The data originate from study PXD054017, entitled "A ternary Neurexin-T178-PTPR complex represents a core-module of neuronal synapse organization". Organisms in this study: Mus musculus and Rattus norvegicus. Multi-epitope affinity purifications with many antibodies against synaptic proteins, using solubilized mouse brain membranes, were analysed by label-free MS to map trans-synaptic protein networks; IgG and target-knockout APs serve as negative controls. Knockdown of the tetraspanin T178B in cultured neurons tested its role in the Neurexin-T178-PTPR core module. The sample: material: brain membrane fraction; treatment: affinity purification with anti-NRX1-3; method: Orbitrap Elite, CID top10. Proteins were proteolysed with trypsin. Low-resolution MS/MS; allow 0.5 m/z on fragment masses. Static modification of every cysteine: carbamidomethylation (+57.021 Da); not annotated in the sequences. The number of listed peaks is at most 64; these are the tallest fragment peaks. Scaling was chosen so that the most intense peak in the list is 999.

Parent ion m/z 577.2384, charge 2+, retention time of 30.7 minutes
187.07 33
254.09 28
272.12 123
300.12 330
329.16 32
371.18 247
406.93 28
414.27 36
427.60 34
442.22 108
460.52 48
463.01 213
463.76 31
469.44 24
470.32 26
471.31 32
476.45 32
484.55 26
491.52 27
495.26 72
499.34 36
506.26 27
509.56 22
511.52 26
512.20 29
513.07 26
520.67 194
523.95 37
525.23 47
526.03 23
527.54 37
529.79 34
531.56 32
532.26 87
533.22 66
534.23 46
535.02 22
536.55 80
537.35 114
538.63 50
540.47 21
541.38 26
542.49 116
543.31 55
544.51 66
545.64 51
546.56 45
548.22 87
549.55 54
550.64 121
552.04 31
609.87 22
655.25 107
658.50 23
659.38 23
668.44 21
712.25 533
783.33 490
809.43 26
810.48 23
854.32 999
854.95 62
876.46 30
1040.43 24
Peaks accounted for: 495.26 y3; 655.25 y4; 712.25 y5; 783.33 y6; 854.32 y7; 1040.43 y8; 520.67 y8²⁺; 300.12 b2; 371.18 b3; 442.22 b4; 499.34 b5; 272.12 a2; 414.27 a4; 471.31 a5
Sequences that fit:
1. IWAAGCCCR (confidence 0.99)
Mods: only the fixed ones
Elemental formula: C46H72N16O13S3
Monoisotopic mass: 1152.4627 Da
Error: -0.4 ppm
Backbone bonds with an ion: 6 of 8
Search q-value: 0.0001
Precursor neutral mass: 1152.462 Da
Order not shown by the fragments: C7-R9